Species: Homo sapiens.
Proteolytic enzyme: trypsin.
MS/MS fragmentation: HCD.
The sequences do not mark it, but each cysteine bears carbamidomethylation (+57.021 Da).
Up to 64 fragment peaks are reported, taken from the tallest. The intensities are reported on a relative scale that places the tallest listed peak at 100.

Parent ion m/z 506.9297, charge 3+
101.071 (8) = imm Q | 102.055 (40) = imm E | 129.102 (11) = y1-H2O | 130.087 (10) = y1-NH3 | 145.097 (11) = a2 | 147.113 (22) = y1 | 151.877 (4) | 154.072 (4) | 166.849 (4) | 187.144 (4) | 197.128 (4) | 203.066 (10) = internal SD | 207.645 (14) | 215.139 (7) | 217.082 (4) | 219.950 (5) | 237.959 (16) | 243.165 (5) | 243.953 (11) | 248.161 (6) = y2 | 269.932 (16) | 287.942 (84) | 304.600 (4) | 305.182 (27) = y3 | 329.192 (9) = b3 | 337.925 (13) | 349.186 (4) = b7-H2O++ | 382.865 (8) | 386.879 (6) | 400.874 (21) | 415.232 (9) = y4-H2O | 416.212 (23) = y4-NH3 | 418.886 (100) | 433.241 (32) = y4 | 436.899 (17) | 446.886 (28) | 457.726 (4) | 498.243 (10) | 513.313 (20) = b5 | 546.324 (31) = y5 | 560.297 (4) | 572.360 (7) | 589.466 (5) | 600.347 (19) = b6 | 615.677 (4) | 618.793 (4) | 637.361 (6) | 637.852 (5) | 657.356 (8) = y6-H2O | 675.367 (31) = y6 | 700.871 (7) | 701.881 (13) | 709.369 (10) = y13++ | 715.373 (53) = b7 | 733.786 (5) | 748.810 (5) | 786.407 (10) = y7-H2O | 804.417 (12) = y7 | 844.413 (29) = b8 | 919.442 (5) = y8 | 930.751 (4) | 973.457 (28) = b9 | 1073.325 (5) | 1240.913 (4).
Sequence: TARIASDEEIQGTK (very high)
Mods: none
Bonds covered: 11 of 13
Source protein: Palladin (PALLD, Q8WX93)
Location: 888-901
Measured neutral mass: 1517.767 Da
Residues the ladder does not order: A2-R3, I4-A5